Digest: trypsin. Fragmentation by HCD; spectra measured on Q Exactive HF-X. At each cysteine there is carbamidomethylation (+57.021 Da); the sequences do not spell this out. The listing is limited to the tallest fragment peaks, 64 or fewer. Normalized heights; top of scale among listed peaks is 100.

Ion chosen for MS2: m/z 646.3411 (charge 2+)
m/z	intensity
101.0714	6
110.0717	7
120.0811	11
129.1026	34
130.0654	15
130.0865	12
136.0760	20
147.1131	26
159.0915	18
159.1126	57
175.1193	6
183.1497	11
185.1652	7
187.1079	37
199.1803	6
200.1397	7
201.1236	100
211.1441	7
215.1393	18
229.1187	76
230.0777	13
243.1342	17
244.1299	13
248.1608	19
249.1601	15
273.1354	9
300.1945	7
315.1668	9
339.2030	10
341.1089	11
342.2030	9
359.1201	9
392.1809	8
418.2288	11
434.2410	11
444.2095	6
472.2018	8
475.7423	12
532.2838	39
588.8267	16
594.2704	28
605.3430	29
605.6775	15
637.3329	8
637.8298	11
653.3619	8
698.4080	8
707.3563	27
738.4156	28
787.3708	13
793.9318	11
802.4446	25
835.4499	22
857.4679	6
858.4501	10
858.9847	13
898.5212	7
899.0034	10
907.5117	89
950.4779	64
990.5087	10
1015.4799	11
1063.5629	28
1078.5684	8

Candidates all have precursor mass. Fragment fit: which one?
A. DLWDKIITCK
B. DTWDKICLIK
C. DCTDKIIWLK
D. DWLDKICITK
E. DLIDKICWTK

E; DLIDKICWTK. Count the b and y ions that match: 5 for A, 2 for B, 2 for C, 3 for D and 15 for E.

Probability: 0.99
Fragment ions: y1-H2O at 129.1026, y1-NH3 at 130.0865, y1 at 147.1131, imm(W) at 159.0915, a2 at 201.1236, b2 at 229.1187, int. DK at 244.1299, y2 at 248.1608, b3 at 342.2030, y6++ at 418.2288, y3 at 434.2410, y7++ at 475.7423, y8++ at 532.2838, y9++ at 588.8267, y4 at 594.2704, p-H2O++ at 637.3329, p-NH3++ at 637.8298, b6 at 698.4080, y5 at 707.3563, y6 at 835.4499, y7 at 950.4779, y8 at 1063.5629